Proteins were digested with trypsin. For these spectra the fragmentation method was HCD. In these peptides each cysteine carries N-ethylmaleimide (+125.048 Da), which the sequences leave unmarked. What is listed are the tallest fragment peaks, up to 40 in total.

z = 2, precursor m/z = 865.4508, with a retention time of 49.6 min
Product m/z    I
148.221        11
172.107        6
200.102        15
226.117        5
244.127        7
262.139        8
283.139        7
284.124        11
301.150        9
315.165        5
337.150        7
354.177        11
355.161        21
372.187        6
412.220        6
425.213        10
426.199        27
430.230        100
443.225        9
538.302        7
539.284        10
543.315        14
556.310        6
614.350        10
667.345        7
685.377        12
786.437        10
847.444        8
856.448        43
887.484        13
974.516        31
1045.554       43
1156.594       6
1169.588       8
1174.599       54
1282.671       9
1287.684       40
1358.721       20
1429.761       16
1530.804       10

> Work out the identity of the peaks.
y_2 262.139
y_4 430.230
y_5 543.315
y_6 614.350
y_8 786.437
y_9 887.484
y_10 974.516
y_11 1045.554
y_12 1174.599
y_13 1287.684
y_14 1358.721
y_15 1429.761
y_16 1530.804
b_2 200.102
b_3 301.150
b_4 372.187
b_5 443.225
b_6 556.310
y_2-H2O 244.127
y_3-H2O 315.165
y_4-H2O 412.220
y_12-H2O 1156.594
b_3-H2O 283.139
b_3-NH3 284.124
b_4-H2O 354.177
b_4-NH3 355.161
b_5-H2O 425.213
b_5-NH3 426.199
b_6-H2O 538.302
b_6-NH3 539.284
b_7-H2O 667.345
b_13-H2O 1169.588
b_14-H2O 1282.671
a_2 172.107
precursor-H2O^2 856.448

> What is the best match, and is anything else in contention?
QATAALEASTTAALPADK (almost certain, 99%)